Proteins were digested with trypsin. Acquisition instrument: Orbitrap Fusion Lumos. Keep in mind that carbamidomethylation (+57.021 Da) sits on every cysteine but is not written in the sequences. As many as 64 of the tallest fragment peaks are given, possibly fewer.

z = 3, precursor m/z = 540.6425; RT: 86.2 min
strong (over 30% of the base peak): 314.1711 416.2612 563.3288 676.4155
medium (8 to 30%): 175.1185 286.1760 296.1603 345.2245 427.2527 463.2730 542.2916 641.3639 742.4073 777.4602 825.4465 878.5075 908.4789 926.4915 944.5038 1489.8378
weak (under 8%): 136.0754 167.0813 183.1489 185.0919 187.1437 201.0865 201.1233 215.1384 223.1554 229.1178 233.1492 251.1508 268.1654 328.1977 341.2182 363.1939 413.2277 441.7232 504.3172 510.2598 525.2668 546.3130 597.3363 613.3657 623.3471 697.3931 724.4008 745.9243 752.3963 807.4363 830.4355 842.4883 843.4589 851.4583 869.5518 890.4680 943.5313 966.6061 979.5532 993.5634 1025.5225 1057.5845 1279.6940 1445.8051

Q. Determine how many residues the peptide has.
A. The peptide is 15 residues long.

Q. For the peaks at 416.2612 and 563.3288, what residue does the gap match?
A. Measured gap 147.0676 versus residue mass 147.0684: a match to phenylalanine (F).

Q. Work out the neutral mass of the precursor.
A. Computed: 1618.906 Da. Method: (m/z − 1.00728) × 3.

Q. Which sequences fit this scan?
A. KDIGQVTTTLFALGR
Match probability: 0.99

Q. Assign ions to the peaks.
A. 563.3288 is y5, 416.2612 is y4, 676.4155 is y6, 926.4915 is b9-H2O, 777.4602 is y7, 878.5075 is y8, 641.3639 is b6, 542.2916 is b5, 345.2245 is y3, 742.4073 is b7, 944.5038 is b9, 175.1185 is y1, 825.4465 is b8-H2O, 724.4008 is b7-H2O, 979.5532 is y9, 1057.5845 is b10, 201.1233 is internal-VT, 623.3471 is b6-H2O, 187.1437 is internal-TL-CO, 525.2668 is b5-NH3, 843.4589 is b8, 229.1178 is internal-DI, 413.2277 is b8-H2O²⁺, 1445.8051 is b14, 215.1384 is internal-TL, 328.1977 is y3-NH3, 613.3657 is a6, 363.1939 is b7-NH3²⁺

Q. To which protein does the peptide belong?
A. Calponin (g.21013, A0A1B6GRM7, Cuerna arida), residues 104 to 118 (other genes whose proteins hold it: 1).

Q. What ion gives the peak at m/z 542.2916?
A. The peak at m/z 542.2916 is b5: the first 5 residues (KDIGQ), charge 1+.